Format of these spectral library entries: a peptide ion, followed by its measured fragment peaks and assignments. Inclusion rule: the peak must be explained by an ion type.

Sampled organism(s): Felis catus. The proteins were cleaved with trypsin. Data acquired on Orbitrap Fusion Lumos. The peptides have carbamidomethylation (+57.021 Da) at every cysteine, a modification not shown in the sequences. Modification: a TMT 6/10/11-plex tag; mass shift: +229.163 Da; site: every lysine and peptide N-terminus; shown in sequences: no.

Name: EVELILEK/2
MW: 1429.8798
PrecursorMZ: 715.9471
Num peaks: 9
230.170 100 tag ion
359.212 13 b1
376.275 45 y1
505.318 15 y2
587.322 22 b3
618.400 20 y3
700.410 22 b4
813.490 26 b5
973.609 16 y6
Confidence: very strong, 99%

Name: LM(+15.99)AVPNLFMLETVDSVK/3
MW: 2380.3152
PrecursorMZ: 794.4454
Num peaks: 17
102.054 21 imm(E)
120.080 86 imm(F)
171.112 18 int. AV
201.122 24 int. TV
230.170 66 tag ion
243.132 17 int. LE
325.186 20 int. PNL
376.275 100 y1
561.323 28 b3
562.376 41 y3
660.394 70 b4
677.400 38 y4
776.471 21 y5
871.488 62 b6
877.516 27 y6
984.567 57 b7
1131.641 32 b8
Confidence: very strong, 99%